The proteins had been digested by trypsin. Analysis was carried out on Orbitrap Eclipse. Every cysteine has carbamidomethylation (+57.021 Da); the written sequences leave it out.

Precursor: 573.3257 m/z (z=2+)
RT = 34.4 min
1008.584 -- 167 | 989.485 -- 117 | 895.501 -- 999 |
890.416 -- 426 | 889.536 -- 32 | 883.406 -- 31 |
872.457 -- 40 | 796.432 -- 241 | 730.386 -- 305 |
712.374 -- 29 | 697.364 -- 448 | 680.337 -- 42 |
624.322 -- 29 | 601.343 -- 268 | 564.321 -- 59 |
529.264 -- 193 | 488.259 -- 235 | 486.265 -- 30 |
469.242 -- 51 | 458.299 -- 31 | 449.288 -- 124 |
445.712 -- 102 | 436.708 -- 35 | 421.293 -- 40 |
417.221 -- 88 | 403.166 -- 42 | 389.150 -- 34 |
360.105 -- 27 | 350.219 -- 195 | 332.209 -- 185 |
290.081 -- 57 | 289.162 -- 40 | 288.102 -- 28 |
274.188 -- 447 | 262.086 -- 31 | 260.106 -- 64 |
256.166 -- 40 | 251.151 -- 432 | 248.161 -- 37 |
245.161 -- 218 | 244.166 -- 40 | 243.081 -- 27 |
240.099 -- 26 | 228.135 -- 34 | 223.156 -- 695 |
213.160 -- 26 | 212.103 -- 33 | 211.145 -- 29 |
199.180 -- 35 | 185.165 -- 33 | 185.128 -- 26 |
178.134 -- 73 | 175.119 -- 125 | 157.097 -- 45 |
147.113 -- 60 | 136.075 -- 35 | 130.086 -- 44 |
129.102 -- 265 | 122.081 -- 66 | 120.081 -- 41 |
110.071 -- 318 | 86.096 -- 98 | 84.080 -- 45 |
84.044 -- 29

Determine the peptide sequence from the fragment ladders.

Precursor at m/z 573.3257 and 2+, hence neutral mass 1144.637 Da.

From a start of water plus a proton (19.018), the y ions read from the C-terminal end:
y1 175.119: +156.101 = R
y2 274.188: +99.069 = V
y4 486.265: +212.077 = tentatively D + P, order unknown
y6 697.364: +211.099 = tentatively N + P, order unknown
y7 796.432: +99.068 = V
y8 895.501: +99.069 = V
y9 1008.584: +113.083 = L/I
Last y -> MH+ (whole peptide): 137.06 = H

Start at 1.007 (a proton) and follow the b series from the N-terminus:
b2 251.151: +250.144 = tentatively H + L/I, order unknown
b3 350.219: +99.068 = V
b4 449.288: +99.069 = V
b ion 872.457: +423.169 = an open gap
Step from the last b ion to MH+ less water: 255.18 = tentatively R + V, order unknown

That gives HLVV[gap 211.099][gap 212.077]VR; these steps do not settle the rest. L = Leu or Ile.

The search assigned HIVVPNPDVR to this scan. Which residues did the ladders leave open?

PN accounts for the 211.099 gap (calc. 211.096).
PD accounts for the 212.077 gap (calc. 212.080).
Whole peptide: calculated 1144.635 Da, measured 1144.637.

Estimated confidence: 99%
Peak identities: 86.096 -> imm L/I | 110.071 -> imm H | 175.119 -> y1 | 185.165 -> internal IV-CO | 212.103 -> internal PN | 213.160 -> internal IV | 223.156 -> a2 | 251.151 -> b2 | 274.188 -> y2 | 332.209 -> b3-H2O | 350.219 -> b3 | 421.293 -> a4 | 449.288 -> b4 | 469.242 -> y4-NH3 | 486.265 -> y4 | 564.321 -> prec-H2O++ | 680.337 -> y6-NH3 | 697.364 -> y6 | 796.432 -> y7 | 872.457 -> b8 | 895.501 -> y8 | 1008.584 -> y9
Probably co-isolated: GVVCELAQNR (2+, m/z 573.29): 157.097 -> b2 | 256.166 -> b3 | 289.162 -> y2 | 417.221 -> y3 | 488.259 -> y4 | 601.343 -> y5 | 730.386 -> y6 | 890.416 -> y7 | 989.485 -> y8